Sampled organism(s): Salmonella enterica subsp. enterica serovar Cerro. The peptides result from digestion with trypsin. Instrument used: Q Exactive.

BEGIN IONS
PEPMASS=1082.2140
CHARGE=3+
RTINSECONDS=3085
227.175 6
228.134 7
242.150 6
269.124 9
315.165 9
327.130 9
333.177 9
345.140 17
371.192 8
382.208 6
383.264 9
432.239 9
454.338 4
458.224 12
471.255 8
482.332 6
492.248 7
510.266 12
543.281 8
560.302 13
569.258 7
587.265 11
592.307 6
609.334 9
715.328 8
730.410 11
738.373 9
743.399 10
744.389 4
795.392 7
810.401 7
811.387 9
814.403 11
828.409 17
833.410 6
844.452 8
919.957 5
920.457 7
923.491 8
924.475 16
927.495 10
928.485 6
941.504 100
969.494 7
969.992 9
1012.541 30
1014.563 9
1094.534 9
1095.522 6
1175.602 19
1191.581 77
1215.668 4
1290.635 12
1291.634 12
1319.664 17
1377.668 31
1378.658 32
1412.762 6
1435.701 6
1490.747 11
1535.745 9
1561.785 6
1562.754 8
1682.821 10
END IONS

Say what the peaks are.
internal-LI at 227.175, internal-IN at 228.134, internal-QL at 242.150, internal-PNG at 269.124, y3-H2O at 315.165, b3-H2O at 327.130, y3 at 333.177, b3 at 345.140, internal-LEQ at 371.192, internal-PNGL at 382.208, y4 at 432.239, b4 at 458.224, y9^2 at 471.255, internal-PNGLQ at 510.266, y5-NH3 at 543.281, y5 at 560.302, b5-H2O at 569.258, b5 at 587.265, internal-PNGLQV at 609.334, b6 at 715.328, y7 at 730.410, b7-H2O at 810.401, b7-NH3 at 811.387, b7 at 828.409, y8 at 844.452, b8-H2O at 923.491, b8-NH3 at 924.475, b8 at 941.504, b18-NH3^2 at 969.494, b18-NH3^2 13C at 969.992, y10 at 1012.541, y11 at 1175.602, y12 at 1290.635, y12 13C at 1291.634, y13 at 1377.668, y14 at 1490.747, y15 at 1561.785

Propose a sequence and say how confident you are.
NTELEQLINDKLNSAAISDYAPNGLQVEGK
Posterior probability: 0.99
Other possibilities: none

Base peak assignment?
The signal at m/z 941.504 corresponds to b8, namely the first 8 residues (NTELEQLI), charge 1+.

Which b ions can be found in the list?
b3, b4, b5, b6, b7 and b8.

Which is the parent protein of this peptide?
GTP cyclohydrolase 1 type 2 homolog (ybgI, P67270, Salmonella typhimurium), residues 3 to 32 (other genes whose proteins hold it: 1).

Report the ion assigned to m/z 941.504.
The annotation at m/z 941.504 is b8, which stands for the first 8 residues (NTELEQLI), charge 1+.